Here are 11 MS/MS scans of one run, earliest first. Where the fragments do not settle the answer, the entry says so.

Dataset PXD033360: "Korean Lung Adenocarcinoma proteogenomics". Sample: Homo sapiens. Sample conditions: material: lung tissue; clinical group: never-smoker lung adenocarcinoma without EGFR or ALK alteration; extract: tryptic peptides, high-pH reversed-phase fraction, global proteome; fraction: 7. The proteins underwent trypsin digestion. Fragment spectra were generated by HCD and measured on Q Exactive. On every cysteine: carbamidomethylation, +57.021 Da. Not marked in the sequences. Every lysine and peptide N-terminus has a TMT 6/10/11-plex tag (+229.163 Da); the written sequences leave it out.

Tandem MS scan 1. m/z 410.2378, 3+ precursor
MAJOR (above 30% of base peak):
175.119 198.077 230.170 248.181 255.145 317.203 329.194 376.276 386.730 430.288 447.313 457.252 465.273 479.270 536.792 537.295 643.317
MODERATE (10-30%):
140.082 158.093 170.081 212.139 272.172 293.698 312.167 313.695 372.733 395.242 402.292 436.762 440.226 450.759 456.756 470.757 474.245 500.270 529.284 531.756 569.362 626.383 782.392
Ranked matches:
#1 SLRGEQGPR: 99%
Modifications: only the fixed ones; Chemical formula: C48[13C]4H90N17[15N]O16; Precursor error: +2.4 ppm; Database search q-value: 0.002
Peak assignments: 230.170 cleaved tag | 175.119 y1 | 643.317 y6 | 457.252 y4 | 479.270 b7^2 | 317.203 b1 | 386.730 b5^2 | 329.194 y3 | 255.145 y2-NH3 | 430.288 b2 | 626.383 b4-NH3 | 158.093 y1-NH3 | 440.226 y4-NH3 | 456.756 y8^2 | 450.759 b6^2 | 470.757 b7-NH3^2 | 569.362 b3-NH3 | 293.698 b3^2 | 402.292 a2 | 272.172 y2 | 312.167 y3-NH3 | 313.695 b4-NH3^2 | 782.392 y7-NH3

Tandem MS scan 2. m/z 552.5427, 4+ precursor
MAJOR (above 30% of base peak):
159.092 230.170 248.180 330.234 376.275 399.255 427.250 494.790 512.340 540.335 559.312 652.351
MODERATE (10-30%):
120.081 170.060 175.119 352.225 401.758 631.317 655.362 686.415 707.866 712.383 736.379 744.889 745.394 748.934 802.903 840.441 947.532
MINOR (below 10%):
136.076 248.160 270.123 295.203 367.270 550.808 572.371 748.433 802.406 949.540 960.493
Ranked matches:
#1 M[Oxidation]NINGQWEGEVNGRK isolated at M+1: 90%
#2 M[Oxidation]NIN[Deamidated]GQWEGEVNGRK: 5%
Modifications: oxidation on M1; Chemical formula: C88[13C]8H154N26[15N]2O29S; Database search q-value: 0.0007
Peak assignments (first sequence): 494.790 y7^2 | 230.170 cleaved tag | 559.312 y8^2 | 427.250 b2-CH4SO | 159.092 Imm-W | 376.275 y1 | 652.351 y9^2 | 540.335 b3-CH4SO | 401.758 y5^2 | 745.394 y11^2 13C | 744.889 y11^2 | 686.415 y4-NH3 | 707.866 y10-NH3^2 | 736.379 y11-NH3^2 | 352.225 y4^2 | 572.371 y3-NH3 | 295.203 y3^2

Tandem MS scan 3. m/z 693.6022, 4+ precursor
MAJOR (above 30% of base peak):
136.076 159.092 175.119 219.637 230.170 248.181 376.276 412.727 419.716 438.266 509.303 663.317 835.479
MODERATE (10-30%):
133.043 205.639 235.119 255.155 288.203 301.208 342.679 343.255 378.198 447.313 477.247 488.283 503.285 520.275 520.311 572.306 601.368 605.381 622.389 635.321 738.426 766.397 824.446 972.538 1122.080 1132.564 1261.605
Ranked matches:
#1 AHALSDETWGLVECHPHLALER isolated at M+1: 99%
Modifications: only the fixed ones; Chemical formula: C119[13C]4H189N34[15N]O36S; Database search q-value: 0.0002
Peak assignments: 835.479 y7 | 230.170 cleaved tag | 438.266 b2 | 509.303 b3 | 159.092 Imm-W | 175.119 y1 | 412.727 b6^2 | 219.637 b2^2 | 255.155 b3^2 | 235.119 internal HP | 133.043 Imm-C(cam) | 622.389 b4 | 488.283 y4 | 972.538 y8 | 824.446 b6 | 301.208 b1 | 601.368 y5 | 477.247 b7^2 | 738.426 y6 | 1132.564 y9 | 1261.605 y10 | 378.198 y9^3

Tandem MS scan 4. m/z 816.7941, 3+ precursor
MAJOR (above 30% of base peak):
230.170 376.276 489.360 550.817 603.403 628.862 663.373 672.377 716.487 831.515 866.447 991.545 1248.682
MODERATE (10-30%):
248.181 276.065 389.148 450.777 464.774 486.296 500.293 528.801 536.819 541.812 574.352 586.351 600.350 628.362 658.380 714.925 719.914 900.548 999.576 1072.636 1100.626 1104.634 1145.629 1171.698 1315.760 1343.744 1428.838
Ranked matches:
#1 TSRAPSVATVGSICDLNLK isolated at M+1: 99%
Modifications: only the fixed ones; Chemical formula: C99[13C]8H185N27[15N]2O33S; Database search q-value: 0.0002
Peak assignments: 376.276 y1 | 603.403 y3 | 230.170 cleaved tag | 991.545 y6 | 672.377 b12^2 | 628.862 b11^2 | 550.817 b9^2 | 489.360 y2 | 716.487 y4 | 866.447 b15^2 | 831.515 y5 | 663.373 b12-H2O^2 | 1248.682 y9 | 541.812 b9-H2O^2 | 600.350 b10^2 | 500.293 b8^2 | 276.065 internal CD | 628.362 b4-NH3 | 1100.626 b9 | 1343.744 b12 | 999.576 b8 | 464.774 b7^2 | 719.914 b13-H2O^2 | 1315.760 a12 | 389.148 internal ICD | 574.352 b3 | 1072.636 a9 | 1104.634 y7

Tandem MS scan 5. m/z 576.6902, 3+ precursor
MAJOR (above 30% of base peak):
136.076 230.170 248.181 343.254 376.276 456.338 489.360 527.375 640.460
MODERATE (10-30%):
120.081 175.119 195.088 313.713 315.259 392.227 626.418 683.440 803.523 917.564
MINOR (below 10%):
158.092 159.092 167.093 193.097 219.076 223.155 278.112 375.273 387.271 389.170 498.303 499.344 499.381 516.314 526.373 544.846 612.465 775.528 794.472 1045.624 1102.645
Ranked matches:
#1 LLALYNQGHIK: 99%
Modifications: only the fixed ones; Chemical formula: C75[13C]8H136N18[15N]2O19; Precursor error: -0.7 ppm; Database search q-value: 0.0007
Peak assignments: 376.276 y1 | 527.375 b3 | 489.360 y2 | 640.460 b4 | 230.170 cleaved tag | 136.076 Imm-Y | 456.338 b2 | 343.254 b1 | 803.523 b5 | 683.440 y4 | 626.418 y3 | 313.713 y3^2 | 315.259 a1 | 917.564 b6 | 195.088 internal GH | 1102.645 b8 | 278.112 internal YN | 167.093 internal GH-CO | 1045.624 b7 | 775.528 a5 | 612.465 a4 | 499.381 a3 | 794.472 y5-NH3

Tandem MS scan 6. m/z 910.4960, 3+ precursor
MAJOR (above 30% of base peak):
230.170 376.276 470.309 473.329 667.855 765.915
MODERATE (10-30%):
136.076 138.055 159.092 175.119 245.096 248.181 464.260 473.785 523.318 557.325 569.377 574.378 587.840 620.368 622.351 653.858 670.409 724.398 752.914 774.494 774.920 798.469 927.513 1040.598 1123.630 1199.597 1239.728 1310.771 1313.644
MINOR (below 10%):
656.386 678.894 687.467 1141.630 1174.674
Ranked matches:
#1 KTEEVECLTYGWSLTPK isolated at M+1: 99%
Modifications: only the fixed ones; Chemical formula: C115[13C]12H201N24[15N]3O36S; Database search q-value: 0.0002
Peak assignments: 473.329 y2 | 667.855 b7^2 | 376.276 y1 | 765.915 b9-H2O^2 | 230.170 cleaved tag | 587.840 b6^2 | 473.785 b4^2 | 136.076 Imm-Y | 574.378 y3 | 774.494 y5 | 724.398 b8^2 | 774.920 b9^2 | 523.318 b5^2 | 159.092 Imm-W | 1174.674 b6 | 687.467 y4

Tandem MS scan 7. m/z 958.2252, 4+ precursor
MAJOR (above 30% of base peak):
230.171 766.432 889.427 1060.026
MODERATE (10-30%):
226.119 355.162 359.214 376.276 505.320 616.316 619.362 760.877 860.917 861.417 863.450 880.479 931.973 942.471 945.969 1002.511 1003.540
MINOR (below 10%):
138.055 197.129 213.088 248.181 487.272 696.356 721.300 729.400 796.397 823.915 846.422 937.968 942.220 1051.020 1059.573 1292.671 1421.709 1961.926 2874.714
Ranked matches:
#1 EQEIFERTEEAEGILDPQESEM[Oxidation]LNFNEK isolated at M+1: 70%
#2 EQEIFERTEEAEGILDP[Oxidation]QESEMLNFNEK isolated at M+1: 20%
Peak assignments (first sequence): 1060.026 b16^2 | 889.427 b13^2 | 766.432 y4 | 230.171 cleaved tag | 945.969 b14^2 | 376.276 y1 | 226.119 internal PQ | 619.362 y3 | 861.417 b12^2 13C | 860.917 b12^2 | 1002.511 b15^2 | 616.316 b3 | 863.450 y5-NH3 | 505.320 y2 | 760.877 b10^2 | 355.162 internal PQE | 359.214 b1 | 880.479 y5 | 696.356 b9^2 | 796.397 b11^2 | 729.400 b4 | 1292.671 y9-CH4SO | 1051.020 b16-H2O^2 | 487.272 b2 | 213.088 internal DP | 1421.709 y10-CH4SO

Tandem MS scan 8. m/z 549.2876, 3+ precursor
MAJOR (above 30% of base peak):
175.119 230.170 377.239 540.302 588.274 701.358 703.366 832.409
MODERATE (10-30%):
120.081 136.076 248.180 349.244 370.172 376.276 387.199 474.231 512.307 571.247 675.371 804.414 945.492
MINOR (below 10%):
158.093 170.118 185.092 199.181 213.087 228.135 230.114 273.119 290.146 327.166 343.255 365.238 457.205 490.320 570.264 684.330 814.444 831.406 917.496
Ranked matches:
#1 FYYEILNSPDR: 99%
Modifications: only the fixed ones; Chemical formula: C74[13C]4H113N16[15N]O22; Precursor error: +3.6 ppm; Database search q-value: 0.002
Peak assignments: 832.409 b4 | 540.302 b2 | 588.274 y5 | 703.366 b3 | 175.119 y1 | 377.239 b1 | 230.170 cleaved tag | 701.358 y6 | 804.414 a4 | 136.076 Imm-Y | 474.231 y4 | 370.172 y3-NH3 | 571.247 y5-NH3 | 387.199 y3 | 675.371 a3 | 512.307 a2 | 945.492 b5 | 349.244 a1 | 120.081 Imm-F | 814.444 y7 | 684.330 y6-NH3 | 213.087 internal PD | 273.119 y2-NH3 | 158.093 y1-NH3 | 570.264 y5-H2O | 917.496 a5 | 228.135 internal LN | 290.146 y2 | 185.092 internal SP | 457.205 y4-NH3

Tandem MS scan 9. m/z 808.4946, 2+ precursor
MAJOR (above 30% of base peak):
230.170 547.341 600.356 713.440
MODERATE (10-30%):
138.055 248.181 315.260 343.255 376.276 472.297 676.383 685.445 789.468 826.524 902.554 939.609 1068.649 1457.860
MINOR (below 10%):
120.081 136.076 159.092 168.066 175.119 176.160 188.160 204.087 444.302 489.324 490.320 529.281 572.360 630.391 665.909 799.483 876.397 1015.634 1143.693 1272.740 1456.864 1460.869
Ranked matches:
#1 LEQLILEGNK isolated at M+1: 99%
Modifications: only the fixed ones; Chemical formula: C67[13C]8H129N15[15N]2O21; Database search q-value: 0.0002
Peak assignments: 230.170 cleaved tag | 713.440 b4 | 600.356 b3 | 547.341 y3 | 472.297 b2 | 376.276 y1 | 826.524 b5 | 343.255 b1 | 789.468 y5 | 676.383 y4 | 315.260 a1 | 902.554 y6 | 685.445 a4 | 939.609 b6 | 1068.649 b7 | 444.302 a2 | 490.320 y2 | 1015.634 y7 | 1143.693 y8 | 799.483 precursor-NH3^2 | 1272.740 y9

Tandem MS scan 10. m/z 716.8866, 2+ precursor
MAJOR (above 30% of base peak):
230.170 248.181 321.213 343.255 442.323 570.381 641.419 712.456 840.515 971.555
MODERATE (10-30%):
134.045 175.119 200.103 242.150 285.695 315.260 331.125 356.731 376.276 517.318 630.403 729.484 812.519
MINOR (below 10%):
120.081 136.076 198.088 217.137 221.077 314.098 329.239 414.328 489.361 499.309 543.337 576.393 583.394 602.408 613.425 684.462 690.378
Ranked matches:
#1 LVQAAQMLQSD: 99%
Modifications: only the fixed ones; Chemical formula: C58[13C]4H106N15[15N]O20S; Precursor error: -0.6 ppm; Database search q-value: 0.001
Peak assignments: 840.515 b6 | 641.419 b4 | 712.456 b5 | 570.381 b3 | 230.170 cleaved tag | 971.555 b7 | 442.323 b2 | 343.255 b1 | 331.125 y3-H2O | 812.519 a6 | 242.150 internal LQ | 315.260 a1 | 200.103 internal QA | 134.045 y1 | 221.077 y2 | 684.462 a5 | 414.328 a2 | 613.425 a4

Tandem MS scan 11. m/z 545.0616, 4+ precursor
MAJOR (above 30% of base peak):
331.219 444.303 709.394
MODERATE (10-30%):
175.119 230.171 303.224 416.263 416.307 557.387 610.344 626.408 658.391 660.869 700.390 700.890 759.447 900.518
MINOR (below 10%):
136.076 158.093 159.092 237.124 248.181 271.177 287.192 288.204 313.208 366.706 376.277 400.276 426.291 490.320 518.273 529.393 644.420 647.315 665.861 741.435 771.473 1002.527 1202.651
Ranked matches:
#1 TLLSDPTYRELIEQLR isolated at M+1: 99%
Modifications: only the fixed ones; Chemical formula: C94[13C]4H163N24[15N]O30; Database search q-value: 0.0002
Peak assignments: 444.303 b2 | 709.394 y11^2 | 331.219 b1 | 557.387 b3 | 175.119 y1 | 660.869 y10^2 | 759.447 b5 | 230.171 cleaved tag | 416.307 a2 | 700.890 y11-H2O^2 13C | 626.408 b4-H2O | 416.263 y3 | 700.390 y11-H2O^2 | 610.344 y9^2 | 303.224 a1 | 658.391 y5 | 900.518 y7 | 644.420 b4 | 529.393 a3 | 158.093 y1-NH3 | 426.291 b2-H2O | 771.473 y6 | 136.076 Imm-Y | 288.204 y2 | 647.315 internal PTYRE | 271.177 y2-NH3 | 741.435 b5-H2O | 518.273 internal PTYR | 1202.651 y9-NH3